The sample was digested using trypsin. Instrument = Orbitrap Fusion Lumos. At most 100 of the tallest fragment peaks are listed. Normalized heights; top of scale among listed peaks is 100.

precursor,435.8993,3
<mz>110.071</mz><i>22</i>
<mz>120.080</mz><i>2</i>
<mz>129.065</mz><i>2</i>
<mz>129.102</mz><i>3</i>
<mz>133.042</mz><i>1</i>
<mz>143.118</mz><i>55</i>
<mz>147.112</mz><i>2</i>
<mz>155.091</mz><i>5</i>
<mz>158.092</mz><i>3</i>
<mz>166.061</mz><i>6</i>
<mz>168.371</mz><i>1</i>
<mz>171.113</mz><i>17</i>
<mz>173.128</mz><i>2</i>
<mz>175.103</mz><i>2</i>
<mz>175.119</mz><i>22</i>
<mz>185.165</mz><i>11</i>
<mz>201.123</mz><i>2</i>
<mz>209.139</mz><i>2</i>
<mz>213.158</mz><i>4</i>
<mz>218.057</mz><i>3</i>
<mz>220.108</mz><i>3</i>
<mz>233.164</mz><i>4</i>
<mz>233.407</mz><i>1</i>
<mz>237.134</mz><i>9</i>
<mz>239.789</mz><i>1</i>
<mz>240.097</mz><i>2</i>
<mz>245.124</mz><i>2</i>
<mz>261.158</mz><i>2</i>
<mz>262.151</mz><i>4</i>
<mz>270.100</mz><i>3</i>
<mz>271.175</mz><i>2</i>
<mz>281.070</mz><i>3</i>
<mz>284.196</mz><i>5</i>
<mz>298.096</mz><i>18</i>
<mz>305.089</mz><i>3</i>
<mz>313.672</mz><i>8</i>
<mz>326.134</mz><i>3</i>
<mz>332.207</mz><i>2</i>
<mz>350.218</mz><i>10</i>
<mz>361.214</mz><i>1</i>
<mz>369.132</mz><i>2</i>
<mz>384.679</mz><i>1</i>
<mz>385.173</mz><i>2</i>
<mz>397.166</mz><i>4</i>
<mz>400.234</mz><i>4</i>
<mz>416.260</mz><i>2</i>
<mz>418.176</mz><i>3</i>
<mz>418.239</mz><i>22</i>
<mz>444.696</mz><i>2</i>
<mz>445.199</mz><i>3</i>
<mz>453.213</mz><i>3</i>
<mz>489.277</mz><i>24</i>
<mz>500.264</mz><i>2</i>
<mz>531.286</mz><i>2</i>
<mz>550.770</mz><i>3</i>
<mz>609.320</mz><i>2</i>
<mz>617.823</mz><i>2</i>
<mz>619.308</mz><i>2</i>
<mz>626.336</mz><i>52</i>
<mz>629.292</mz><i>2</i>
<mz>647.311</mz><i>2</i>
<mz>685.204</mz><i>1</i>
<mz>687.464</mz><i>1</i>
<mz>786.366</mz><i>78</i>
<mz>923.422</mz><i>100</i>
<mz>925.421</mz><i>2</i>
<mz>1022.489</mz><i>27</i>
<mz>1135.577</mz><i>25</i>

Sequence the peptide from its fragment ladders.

The 3+ precursor ion, m/z 435.8993, has neutral mass 1304.676 Da.

The y ions, taken from the C-terminus, build up from water plus a proton (19.018):
y1 175.119: +156.101 = R
y2 262.151: +87.032 = S
y? 418.239: +156.088 = a gap that may be R, or G + V (this step gives no order)
y? 489.277: +71.038 = A
y? 626.336: +137.059 = H
y? 786.366: +160.030 = C(+57.02)
y? 923.422: +137.056 = H
y? 1022.489: +99.067 = V
y? 1135.577: +113.088 = L/I
From the last y ion to the intact peptide (MH+): 170.11 = a gap that may be A + V, or G + L/I (this step gives no order)

b series, read from the N-terminus, starting from a proton (1.007):
b2 171.113: +170.106 = a gap that may be A + V, or G + L/I (this step gives no order)
b3 284.196: +113.083 = L/I

What the steps support is [170.106 Da]LVHC(cam)HA[156.088 Da]SR; they leave the rest open. Each L may be isoleucine.

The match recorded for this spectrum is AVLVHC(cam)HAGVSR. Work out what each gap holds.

170.106: AV, 170.106 by calculation
156.088: GV, 156.090 by calculation
Calculated mass 1304.677 Da; observed 1304.676 Da.

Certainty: 99%
Peak labels: 175.119 y1, 262.151 y2, 418.239 y4, 489.277 y5, 626.336 y6, 313.672 y6++, 786.366 y7, 923.422 y8, 1022.489 y9, 1135.577 y10, 617.823 y11++, 171.113 b2, 284.196 b3, 158.092 y1-NH3, 245.124 y2-NH3, 384.679 y7-H2O++, 385.173 y7-NH3++, 453.213 y8-H2O++, 143.118 a2, 129.065 int(AG), 185.165 int(VL-CO), 209.139 int(VH-CO), 213.158 int(VL), 237.134 int(VH), 270.100 int(HC(cam)-CO), 298.096 int(HC(cam)), 350.218 int(LVH), 369.132 int(C(cam)HA), 397.166 int(VHC(cam)), 110.071 imm H, 133.042 imm C(cam)